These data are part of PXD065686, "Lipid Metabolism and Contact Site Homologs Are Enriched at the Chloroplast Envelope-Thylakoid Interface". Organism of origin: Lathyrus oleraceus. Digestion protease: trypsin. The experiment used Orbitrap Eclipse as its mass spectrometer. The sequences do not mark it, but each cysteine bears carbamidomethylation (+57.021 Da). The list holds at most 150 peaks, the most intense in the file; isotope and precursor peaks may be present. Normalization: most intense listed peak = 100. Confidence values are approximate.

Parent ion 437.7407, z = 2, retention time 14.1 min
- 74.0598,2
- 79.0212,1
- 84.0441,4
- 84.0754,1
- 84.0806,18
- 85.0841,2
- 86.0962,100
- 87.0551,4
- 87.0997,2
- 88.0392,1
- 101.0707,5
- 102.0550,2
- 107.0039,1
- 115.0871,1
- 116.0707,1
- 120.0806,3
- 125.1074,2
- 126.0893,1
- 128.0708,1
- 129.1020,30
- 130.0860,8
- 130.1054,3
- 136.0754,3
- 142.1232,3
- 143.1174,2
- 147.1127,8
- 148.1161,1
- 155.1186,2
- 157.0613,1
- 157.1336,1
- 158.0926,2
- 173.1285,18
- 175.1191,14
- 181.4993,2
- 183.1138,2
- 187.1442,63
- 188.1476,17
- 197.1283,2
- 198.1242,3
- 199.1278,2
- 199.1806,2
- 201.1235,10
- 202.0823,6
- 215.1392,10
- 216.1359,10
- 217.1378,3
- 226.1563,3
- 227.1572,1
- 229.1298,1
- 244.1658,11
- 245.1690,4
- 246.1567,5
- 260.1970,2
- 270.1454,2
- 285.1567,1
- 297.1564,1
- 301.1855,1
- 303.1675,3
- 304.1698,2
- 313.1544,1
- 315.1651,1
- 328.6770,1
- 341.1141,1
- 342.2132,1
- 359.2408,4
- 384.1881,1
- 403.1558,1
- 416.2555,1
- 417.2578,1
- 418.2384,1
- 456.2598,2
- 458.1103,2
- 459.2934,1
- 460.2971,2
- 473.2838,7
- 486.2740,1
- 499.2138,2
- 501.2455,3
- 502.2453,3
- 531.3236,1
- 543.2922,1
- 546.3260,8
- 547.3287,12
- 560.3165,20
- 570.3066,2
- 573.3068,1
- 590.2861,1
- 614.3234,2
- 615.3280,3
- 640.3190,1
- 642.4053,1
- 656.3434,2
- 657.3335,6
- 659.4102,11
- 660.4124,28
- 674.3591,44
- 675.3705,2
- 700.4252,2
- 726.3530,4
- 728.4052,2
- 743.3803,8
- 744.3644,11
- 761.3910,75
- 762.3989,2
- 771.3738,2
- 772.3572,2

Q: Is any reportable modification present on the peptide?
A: No.

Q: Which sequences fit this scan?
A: ISNSNLAR
Posterior probability: 99%

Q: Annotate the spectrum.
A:
* 86.0962 = Imm-L/I
* 87.0551 = Imm-N
* 87.0997 = Imm-L/I M+1
* 158.0926 = y_1-NH3
* 173.1285 = a_2
* 175.1191 = y_1
* 183.1138 = b_2-H2O
* 201.1235 = b_2
* 202.0823 = int SN
* 229.1298 = y_2-NH3
* 246.1567 = y_2
* 297.1564 = b_3-H2O
* 315.1651 = b_3
* 328.6770 = y_6-H2O++
* 342.2132 = y_3-NH3
* 359.2408 = y_3
* 384.1881 = b_4-H2O
* 403.1558 = int SNSN
* 456.2598 = y_4-NH3
* 473.2838 = y_4
* 499.2138 = b_5-NH3
* 543.2922 = y_5-NH3
* 560.3165 = y_5
* 656.3434 = y_6-H2O
* 657.3335 = y_6-NH3
* 674.3591 = y_6
* 743.3803 = y_7-H2O
* 744.3644 = y_7-NH3
* 761.3910 = y_7
* 762.3989 = y_7 M+1

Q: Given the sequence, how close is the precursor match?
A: Using the theoretical m/z of 437.7407, one obtains an error of 0.0 ppm.